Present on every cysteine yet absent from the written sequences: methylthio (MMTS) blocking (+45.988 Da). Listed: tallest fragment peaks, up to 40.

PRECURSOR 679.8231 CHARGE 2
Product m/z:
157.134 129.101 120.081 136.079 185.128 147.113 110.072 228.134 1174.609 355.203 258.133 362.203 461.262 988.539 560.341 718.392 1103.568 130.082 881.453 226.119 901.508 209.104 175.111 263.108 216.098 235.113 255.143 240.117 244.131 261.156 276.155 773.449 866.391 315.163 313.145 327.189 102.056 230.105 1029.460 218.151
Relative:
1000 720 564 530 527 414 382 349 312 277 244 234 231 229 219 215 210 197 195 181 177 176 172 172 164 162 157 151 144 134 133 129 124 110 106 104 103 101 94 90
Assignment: FDNTYSYIHAK - almost certain
Mods: none
Formula: C63H87N15O19
Calculated monoisotopic mass: 1357.6303 Da
Error: +1.0 ppm
Explained intensity: 22%
Order not shown by the fragments: F1-T4, S6-I8
Identified fragments:
| m/z | ion |
|---|---|
| 110.072 | H immonium |
| 120.081 | F immonium |
| 147.113 | y1+ |
| 218.151 | y2+ |
| 355.203 | y3+ |
| 718.392 | y6+ |
| 881.453 | y7+ |
Probably co-isolated: AIADSGANVVVTGGK (2+), giving b2+ 185.128, y3+ 261.156, y4+ 362.203, y6+ 560.341, y8+ 773.449, y10+ 901.508, y11+ 988.539, y12+ 1103.568, y13+ 1174.609

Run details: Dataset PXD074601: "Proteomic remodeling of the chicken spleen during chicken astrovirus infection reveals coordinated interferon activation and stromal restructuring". Origin (species): Gallus gallus. The sample: strain: specific-pathogen-free White Leghorn; material: spleen; time: 4 days post-infection. The protease used was trypsin. Instrument = Q Exactive.